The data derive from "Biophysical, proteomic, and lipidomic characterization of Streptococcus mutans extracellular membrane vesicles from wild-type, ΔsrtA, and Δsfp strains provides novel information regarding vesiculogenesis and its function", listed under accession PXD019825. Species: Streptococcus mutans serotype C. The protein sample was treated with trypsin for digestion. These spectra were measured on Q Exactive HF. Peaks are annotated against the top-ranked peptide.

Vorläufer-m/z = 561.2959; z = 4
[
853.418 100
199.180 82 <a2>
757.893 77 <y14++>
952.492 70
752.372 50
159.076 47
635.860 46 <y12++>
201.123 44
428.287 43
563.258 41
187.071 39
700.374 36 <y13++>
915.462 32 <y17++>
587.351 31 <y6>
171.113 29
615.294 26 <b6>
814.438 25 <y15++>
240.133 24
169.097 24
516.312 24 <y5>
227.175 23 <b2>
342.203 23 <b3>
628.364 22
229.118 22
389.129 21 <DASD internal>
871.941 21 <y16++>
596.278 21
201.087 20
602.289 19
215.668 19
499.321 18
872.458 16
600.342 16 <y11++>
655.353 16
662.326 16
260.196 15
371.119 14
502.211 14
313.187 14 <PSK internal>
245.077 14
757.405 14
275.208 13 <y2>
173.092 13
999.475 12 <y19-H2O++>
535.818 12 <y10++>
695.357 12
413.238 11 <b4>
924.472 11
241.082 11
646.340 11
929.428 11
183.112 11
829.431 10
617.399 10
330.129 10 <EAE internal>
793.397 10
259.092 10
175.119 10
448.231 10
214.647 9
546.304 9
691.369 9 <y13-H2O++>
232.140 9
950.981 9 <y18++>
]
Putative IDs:
* IIDASDIDEAEDRVIAGPSKK, probability 99%
PTMs: none; Calculated mass: 2241.1489 Da; Matched intensity: 38%; Bond coverage: 13 of 20; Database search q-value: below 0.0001; Protein: ATP-dependent zinc metalloprotease FtsH (ftsH, A0AAX1K1F0); Protein positions: 413-433; Protein's organism: Streptococcus mutans; Measured neutral mass: 2241.154 Da; Order not fixed by the main ion series: D12-I15, G17-S19
Probable second peptide in the scan: EKKPAAHVFTAEFEAEEMEEAPAIK, 5+, precursor 561.28. Ions: y2 260.20 | y4 428.29 | y5 499.32 | y6 628.36 | y7 757.41